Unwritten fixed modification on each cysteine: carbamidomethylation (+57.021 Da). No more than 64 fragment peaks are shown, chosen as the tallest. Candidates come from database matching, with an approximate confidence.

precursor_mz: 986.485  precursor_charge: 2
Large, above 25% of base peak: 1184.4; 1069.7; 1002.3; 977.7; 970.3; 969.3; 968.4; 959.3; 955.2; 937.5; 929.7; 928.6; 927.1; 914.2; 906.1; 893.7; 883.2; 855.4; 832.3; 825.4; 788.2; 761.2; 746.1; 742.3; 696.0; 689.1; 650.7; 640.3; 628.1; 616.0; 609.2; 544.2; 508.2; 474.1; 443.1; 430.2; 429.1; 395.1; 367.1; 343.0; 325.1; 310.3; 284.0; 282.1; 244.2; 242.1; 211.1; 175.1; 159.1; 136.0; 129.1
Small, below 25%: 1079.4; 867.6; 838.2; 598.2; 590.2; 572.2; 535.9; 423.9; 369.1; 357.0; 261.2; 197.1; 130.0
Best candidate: DAKDCVVDVDLGLEGPAAK, 0.99
Modified residues: only the fixed ones
Molecular formula: C83H138N22O31S
Intensity explained: 19%
Backbone bonds with an ion: 8 of 18
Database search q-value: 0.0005
Protein match: GH01794p (Rcd5, Q9VZJ3)
Location: 482-500
Organism: Drosophila melanogaster
Observed mass: 1970.955 Da
Explained peaks: 977.7 (precursor-H2O^2), 689.1 (b6), 742.3 (y8), 788.2 (b7), 159.1 (a2), 855.4 (y9), 443.1 (y5), 1002.3 (b9), 1184.4 (y12), 572.2 (y6), 369.1 (y4-NH3), 590.2 (b5)

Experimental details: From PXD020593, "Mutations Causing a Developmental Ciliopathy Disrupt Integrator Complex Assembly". The study's record names Drosophila melanogaster and Homo sapiens. The sample: strain: S2. Digestion of the proteins employed trypsin. Instrument of acquisition: Orbitrap Fusion. Fragment tolerance: 0.5 m/z.